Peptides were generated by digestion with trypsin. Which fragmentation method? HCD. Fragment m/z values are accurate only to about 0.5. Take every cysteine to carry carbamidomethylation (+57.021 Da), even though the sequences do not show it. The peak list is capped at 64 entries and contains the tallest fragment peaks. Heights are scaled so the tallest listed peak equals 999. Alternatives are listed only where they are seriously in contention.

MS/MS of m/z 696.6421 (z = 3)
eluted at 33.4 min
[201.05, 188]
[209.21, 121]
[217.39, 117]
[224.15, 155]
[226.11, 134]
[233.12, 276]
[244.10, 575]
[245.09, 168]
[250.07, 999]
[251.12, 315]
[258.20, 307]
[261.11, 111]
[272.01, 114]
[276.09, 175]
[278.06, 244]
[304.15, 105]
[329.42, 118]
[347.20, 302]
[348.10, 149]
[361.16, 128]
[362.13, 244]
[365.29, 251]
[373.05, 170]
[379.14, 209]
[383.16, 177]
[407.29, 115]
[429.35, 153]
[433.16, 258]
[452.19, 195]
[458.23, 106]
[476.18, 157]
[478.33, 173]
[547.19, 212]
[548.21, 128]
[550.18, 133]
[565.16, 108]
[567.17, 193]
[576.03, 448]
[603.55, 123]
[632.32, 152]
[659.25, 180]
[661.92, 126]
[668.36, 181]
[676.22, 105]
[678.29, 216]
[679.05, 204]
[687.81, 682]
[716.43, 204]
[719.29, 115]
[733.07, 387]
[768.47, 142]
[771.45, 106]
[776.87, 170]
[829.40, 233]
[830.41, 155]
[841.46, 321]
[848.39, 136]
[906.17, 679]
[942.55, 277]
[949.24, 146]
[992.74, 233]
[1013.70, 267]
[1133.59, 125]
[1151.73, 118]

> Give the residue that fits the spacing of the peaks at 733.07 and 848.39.
The gap comes to 115.32. The residue that fits is aspartate (D), residue mass 115.03.

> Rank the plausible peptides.
NYEETYRHFDWAEAEK
Certainty: 0.99

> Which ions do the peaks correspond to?
mz,ion
250.07,a2
261.11,b2-NH3
276.09,y2
278.06,b2
347.20,y3
379.14,a3
407.29,b3
458.23,y4-H2O
476.18,y4
547.19,y5 or b8++
567.17,y9++
678.29,b10++
733.07,y6
771.45,b11++
776.87,y12++
841.46,y13++
848.39,y7
906.17,y14++

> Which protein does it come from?
Acetyl-coenzyme A synthetase (acsA, P39062), residues 17 to 32.

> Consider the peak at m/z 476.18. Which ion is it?
The ion y4 gives the peak at m/z 476.18; it corresponds to the last 4 residues (EAEK), charge 1+.